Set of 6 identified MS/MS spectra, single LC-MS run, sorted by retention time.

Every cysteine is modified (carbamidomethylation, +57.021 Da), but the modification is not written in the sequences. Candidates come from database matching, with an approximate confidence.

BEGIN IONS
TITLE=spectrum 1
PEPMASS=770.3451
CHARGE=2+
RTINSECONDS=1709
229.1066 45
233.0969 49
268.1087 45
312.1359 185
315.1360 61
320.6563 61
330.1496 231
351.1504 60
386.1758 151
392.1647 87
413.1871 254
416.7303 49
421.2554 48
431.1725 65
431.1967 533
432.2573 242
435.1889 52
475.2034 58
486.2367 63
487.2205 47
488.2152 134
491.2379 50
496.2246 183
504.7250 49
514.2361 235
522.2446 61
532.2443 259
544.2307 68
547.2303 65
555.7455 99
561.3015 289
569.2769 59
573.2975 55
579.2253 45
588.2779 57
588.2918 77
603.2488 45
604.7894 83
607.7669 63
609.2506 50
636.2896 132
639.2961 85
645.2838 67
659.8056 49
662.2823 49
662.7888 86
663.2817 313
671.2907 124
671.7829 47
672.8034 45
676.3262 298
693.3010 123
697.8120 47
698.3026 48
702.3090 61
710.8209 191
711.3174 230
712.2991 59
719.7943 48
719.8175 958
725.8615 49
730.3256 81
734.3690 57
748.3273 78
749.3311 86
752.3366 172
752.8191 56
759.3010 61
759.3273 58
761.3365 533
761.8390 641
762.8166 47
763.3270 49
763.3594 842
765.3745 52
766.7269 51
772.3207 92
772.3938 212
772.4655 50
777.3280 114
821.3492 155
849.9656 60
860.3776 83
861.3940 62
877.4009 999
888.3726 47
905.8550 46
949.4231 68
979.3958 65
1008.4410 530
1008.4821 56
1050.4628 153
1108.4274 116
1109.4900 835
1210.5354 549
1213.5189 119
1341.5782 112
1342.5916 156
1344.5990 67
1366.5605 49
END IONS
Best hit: TPMTTMNSDESVAR
Conf.: 0.99
Backbone bonds with an ion: 10 of 13
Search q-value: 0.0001
Precursor neutral mass: 1538.676 Da
Peaks accounted for: int MT = 233.0969; b3-H2O = 312.1359; b3 = 330.1496; b4-H2O = 413.1871; b4 = 431.1967; y4 = 432.2573; y9^2 = 504.7250; b5-H2O = 514.2361; b5 = 532.2443; y5 = 561.3015; y12-H2O^2 = 662.2823; b6 = 663.2817; y12^2 = 671.2907; y6 = 676.3262; y13-H2O^2 = 710.8209; y13-H2O^2+i = 711.3174; y13^2 = 719.8175; a7 = 749.3311; p-H2O^2 = 761.3365; p-H2O^2+i = 761.8390; y7 = 763.3594; b7 = 777.3280; y8-NH3 = 860.3776; y8 = 877.4009; b9 = 979.3958; y9 = 1008.4410; b10 = 1108.4274; y10 = 1109.4900; y11 = 1210.5354; y12 = 1341.5782; y12+i = 1342.5916

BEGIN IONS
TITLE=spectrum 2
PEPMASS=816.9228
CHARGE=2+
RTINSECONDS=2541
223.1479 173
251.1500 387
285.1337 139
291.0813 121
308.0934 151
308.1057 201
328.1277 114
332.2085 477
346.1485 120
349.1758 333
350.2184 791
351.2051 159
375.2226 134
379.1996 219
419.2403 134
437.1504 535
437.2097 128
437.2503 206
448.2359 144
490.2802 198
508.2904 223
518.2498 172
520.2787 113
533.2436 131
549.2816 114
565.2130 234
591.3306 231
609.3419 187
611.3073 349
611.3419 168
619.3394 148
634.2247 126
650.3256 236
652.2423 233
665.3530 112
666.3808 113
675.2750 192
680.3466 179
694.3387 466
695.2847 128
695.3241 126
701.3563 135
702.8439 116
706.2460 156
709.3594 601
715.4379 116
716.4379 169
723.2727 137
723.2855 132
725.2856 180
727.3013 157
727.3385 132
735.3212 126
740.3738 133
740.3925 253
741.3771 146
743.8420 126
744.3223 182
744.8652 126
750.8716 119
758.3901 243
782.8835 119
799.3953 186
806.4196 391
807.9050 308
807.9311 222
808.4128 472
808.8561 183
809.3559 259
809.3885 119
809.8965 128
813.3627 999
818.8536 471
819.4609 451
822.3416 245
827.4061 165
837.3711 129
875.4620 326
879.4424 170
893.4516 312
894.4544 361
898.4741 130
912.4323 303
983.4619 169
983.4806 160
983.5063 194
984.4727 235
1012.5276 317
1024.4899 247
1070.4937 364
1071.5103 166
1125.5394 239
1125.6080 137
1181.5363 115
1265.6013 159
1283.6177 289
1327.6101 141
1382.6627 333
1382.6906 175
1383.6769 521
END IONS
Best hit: SKYELHCLLNEVK
Conf.: 0.99
Backbone bonds with an ion: 8 of 12
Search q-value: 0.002
Precursor neutral mass: 1631.831 Da
Peaks accounted for: a3 = 351.2051; y3 = 375.2226; b3 = 379.1996; b11^2 = 694.3387; y11^2 = 709.3594; y6 = 715.4379; b6-H2O = 740.3738; b6 = 758.3901; p-H2O^2 = 807.9311; p-NH3^2 = 808.4128; y7 = 875.4620; y8 = 1012.5276; y9 = 1125.6080

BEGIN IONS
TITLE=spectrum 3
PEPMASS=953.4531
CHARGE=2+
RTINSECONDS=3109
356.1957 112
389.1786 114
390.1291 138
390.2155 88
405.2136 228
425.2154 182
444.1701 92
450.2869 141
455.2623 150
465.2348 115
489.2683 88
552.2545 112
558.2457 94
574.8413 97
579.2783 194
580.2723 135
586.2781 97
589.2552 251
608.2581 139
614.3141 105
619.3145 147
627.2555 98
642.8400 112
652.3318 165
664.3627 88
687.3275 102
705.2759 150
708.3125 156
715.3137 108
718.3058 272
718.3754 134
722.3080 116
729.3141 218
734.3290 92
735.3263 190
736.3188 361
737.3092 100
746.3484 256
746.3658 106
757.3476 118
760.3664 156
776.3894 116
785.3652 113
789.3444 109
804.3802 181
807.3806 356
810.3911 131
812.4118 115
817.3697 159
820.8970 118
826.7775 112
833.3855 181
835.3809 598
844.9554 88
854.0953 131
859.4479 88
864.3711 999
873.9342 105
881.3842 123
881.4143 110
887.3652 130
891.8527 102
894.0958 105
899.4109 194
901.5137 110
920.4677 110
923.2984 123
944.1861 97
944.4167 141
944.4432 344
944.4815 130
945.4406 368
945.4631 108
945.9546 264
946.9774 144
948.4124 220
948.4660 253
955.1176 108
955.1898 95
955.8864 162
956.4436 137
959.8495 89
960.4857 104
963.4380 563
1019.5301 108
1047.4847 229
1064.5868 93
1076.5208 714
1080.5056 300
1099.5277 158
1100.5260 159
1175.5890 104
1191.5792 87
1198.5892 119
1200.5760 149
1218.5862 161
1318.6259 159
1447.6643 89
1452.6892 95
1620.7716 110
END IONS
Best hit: WIDHYGDVLVESSSGNK
Conf.: 0.90
Backbone bonds with an ion: 9 of 16
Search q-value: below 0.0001
Precursor neutral mass: 1904.892 Da
Peaks accounted for: y4 = 405.2136; b4 = 552.2545; y6 = 579.2783; a5 = 687.3275; y7 = 708.3125; b5 = 715.3137; y14^2 = 746.3658; y8 = 807.3806; b7 = 887.3652; y9 = 920.4677; p-H2O^2 = 944.4432; y10 = 1019.5301; b9 = 1099.5277; b9+i = 1100.5260; y12 = 1191.5792; b10 = 1198.5892

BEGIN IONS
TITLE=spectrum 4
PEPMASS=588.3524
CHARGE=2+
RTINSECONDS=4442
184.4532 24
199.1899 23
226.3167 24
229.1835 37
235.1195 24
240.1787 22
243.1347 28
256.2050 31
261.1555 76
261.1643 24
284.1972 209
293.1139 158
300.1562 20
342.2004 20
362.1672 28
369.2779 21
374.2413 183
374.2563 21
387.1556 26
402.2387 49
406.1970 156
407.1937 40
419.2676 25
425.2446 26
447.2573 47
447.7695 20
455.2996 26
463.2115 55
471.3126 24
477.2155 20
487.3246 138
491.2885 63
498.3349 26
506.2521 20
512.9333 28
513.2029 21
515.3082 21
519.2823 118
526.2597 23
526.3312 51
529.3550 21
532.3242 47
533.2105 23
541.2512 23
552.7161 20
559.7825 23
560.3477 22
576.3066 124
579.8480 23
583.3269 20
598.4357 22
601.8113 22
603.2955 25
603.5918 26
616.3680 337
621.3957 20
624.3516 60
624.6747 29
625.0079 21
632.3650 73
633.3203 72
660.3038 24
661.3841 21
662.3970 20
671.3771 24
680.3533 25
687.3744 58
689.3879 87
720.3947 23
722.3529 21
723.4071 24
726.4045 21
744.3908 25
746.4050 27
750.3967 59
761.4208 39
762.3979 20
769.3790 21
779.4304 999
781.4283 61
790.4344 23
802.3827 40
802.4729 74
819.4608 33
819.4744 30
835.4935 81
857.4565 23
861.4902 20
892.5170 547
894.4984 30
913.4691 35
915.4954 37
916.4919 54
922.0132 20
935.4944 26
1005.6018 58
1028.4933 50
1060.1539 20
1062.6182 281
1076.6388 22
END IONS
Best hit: LGLIYELINK
Conf.: 0.99
Backbone bonds with an ion: 8 of 9
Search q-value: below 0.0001
Precursor neutral mass: 1174.690 Da
Peaks accounted for: int EL = 243.1347; a3 = 256.2050; y2 = 261.1555; b3 = 284.1972; int YE = 293.1139; y3 = 374.2413; int IYE = 406.1970; y4 = 487.3246; int LIYE = 519.2823; b5 = 560.3477; p-NH3^2 = 579.8480; y5 = 616.3680; b6-H2O = 671.3771; b6 = 689.3879; y6-H2O = 761.4208; y6-NH3 = 762.3979; y6 = 779.4304; b7 = 802.4729; y7 = 892.5170; y8 = 1005.6018; y9 = 1062.6182
Probably mixed in: FDYSMPFLR [z=2] - b4 = 513.2029; y4 = 532.3242; y6 = 750.3967; y8 = 1028.4933

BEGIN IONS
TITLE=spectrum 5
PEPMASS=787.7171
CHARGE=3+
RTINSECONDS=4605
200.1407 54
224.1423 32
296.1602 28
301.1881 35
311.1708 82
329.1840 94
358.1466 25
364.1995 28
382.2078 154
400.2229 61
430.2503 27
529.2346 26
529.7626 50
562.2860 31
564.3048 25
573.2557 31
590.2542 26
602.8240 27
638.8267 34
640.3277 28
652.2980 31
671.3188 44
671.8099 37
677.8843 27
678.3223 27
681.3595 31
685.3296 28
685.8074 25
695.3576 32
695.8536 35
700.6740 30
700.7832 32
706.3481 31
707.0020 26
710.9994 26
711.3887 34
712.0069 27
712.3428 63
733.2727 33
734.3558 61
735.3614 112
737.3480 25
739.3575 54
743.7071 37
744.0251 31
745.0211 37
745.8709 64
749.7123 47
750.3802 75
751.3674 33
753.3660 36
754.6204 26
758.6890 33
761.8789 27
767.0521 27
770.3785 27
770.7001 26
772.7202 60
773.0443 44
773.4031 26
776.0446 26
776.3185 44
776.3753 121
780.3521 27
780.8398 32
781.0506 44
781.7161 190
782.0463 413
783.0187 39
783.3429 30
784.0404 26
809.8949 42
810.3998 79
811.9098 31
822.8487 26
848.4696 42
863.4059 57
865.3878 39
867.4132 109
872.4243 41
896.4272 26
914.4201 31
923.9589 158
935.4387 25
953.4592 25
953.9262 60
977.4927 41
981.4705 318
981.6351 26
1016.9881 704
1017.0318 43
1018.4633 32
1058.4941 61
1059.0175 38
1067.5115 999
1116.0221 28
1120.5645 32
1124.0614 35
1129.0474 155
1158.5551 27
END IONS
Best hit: NLTADLDQTREQLEEELESK
Conf.: 0.99
Backbone bonds with an ion: 11 of 19
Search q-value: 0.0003
Precursor neutral mass: 2360.129 Da
Peaks accounted for: a2 = 200.1407; a3 = 301.1881; b3-H2O = 311.1708; b3 = 329.1840; b4-H2O = 382.2078; b4 = 400.2229; y11^2 = 695.3576; y11^2+i = 695.8536; y18^3 = 712.0069; y18^3+i = 712.3428; y6 = 734.3558; y12-NH3^2 = 737.3480; y12^2 = 745.8709; p-H2O^3 = 781.7161; p-NH3^3 = 782.0463; y13^2 = 809.8949; y13^2+i = 810.3998; y7 = 863.4059; y14^2 = 867.4132; y15^2 = 923.9589; y16^2 = 981.4705; y17^2 = 1016.9881; y18-H2O^2 = 1058.4941; y18-NH3^2 = 1059.0175; y18^2 = 1067.5115; y19^2 = 1124.0614

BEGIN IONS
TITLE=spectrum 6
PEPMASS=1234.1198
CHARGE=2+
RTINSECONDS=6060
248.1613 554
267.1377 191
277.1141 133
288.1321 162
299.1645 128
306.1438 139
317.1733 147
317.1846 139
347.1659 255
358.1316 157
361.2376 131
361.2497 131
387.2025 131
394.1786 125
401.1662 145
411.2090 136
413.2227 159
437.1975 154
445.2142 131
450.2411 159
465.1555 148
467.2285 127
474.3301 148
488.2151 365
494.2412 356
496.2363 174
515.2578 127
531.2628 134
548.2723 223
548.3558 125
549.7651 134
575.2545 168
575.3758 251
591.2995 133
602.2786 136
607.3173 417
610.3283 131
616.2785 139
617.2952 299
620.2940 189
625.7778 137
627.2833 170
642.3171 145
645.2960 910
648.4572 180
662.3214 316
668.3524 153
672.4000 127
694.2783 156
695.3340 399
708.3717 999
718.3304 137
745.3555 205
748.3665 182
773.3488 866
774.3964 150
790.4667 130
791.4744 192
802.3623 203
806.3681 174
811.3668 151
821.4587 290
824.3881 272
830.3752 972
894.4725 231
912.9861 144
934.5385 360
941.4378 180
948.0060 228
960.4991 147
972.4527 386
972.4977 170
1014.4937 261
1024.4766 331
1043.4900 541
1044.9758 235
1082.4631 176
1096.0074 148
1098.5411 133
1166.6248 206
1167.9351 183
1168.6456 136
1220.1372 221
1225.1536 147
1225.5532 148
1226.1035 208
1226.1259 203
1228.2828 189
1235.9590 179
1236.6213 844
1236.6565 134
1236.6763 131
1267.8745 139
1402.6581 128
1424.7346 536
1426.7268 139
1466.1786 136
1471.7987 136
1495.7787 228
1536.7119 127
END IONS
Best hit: AMLEEAQGPINFTMLLTLFGDR
Conf.: 0.99
Backbone bonds with an ion: 12 of 21
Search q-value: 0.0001
Precursor neutral mass: 2466.225 Da
Peaks accounted for: y3 = 347.1659; b4 = 445.2142; y4 = 494.2412; y5 = 607.3173; a6 = 617.2952; b6-H2O = 627.2833; b6 = 645.2960; y6 = 708.3717; a7 = 745.3555; b7 = 773.3488; y7 = 821.4587; b8 = 830.3752; y8 = 934.5385; y10 = 1166.6248; b13 = 1402.6581

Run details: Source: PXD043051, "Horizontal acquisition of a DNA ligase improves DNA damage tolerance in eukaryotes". Sample: Adineta vaga. Protease for the digest: trypsin. Acquisition instrument: timsTOF Pro.